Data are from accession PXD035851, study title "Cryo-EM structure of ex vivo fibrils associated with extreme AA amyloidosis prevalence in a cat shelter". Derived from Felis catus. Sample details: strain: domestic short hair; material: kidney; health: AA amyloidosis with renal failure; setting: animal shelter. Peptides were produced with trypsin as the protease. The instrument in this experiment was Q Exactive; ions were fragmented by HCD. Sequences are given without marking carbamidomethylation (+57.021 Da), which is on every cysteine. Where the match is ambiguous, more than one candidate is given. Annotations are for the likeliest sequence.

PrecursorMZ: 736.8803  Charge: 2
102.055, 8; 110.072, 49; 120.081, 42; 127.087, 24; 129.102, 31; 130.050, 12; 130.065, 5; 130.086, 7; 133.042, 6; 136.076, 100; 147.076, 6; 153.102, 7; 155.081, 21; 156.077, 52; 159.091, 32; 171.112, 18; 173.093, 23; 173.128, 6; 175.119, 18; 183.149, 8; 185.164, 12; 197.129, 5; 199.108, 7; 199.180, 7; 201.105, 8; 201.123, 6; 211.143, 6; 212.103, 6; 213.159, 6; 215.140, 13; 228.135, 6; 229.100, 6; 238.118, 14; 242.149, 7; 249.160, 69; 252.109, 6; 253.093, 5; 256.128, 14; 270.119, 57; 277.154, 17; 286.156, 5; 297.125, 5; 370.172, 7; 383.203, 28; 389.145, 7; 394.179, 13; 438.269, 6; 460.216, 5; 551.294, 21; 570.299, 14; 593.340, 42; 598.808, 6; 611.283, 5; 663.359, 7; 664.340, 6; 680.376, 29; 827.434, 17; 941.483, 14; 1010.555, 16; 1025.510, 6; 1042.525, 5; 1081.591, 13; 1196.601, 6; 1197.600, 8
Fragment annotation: 156.077 (y1 +H), 270.119 (y2 +N), 383.203 (y3 +I), 593.340 (y5 +PI), 680.376 (y6 +S), 827.434 (y7 +F), 941.483 (y8 +N), 1042.525 (y9 +T), 570.299 (y10 2+ +P), 1196.601 (y11 +G), 598.808 (y11 2+), 277.154 (b2 +LY), 252.109 (y2-H2O), 253.093 (y2-NH3), 1025.510 (y9-NH3), 249.160 (a2), 127.087 (int(GP-CO)), 155.081 (int(GP)), 171.112 (int(PT-CO)), 183.149 (int(PI-CO)), 199.108 (int(PT)), 211.143 (int(PI)), 228.135 (int(IN)), 238.118 (int(GPT-H2O)), 256.128 (int(GPT)), 370.172 (int(GPTN)), 438.269 (int(PIIN)), 460.216 (int(PTNF)), 110.072 (imm H), 120.081 (imm F), 136.076 (imm Y), 1197.600 (y11 M+1)
Ranking: {"LYGPTNFSPIINH": "very high, 99%"}
Chemical formula: C69H101N17O19
Precursor mass error: +0.1 ppm
Share of listed intensity explained: 68%
Bond coverage: 10 of 12
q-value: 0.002
Protein: C2 domain-containing protein (CPNE3, A0ABI7XRD3)
Protein's organism: Felis catus
Measured neutral mass: 1471.746 Da
Peptide ends: one end was not made by the enzyme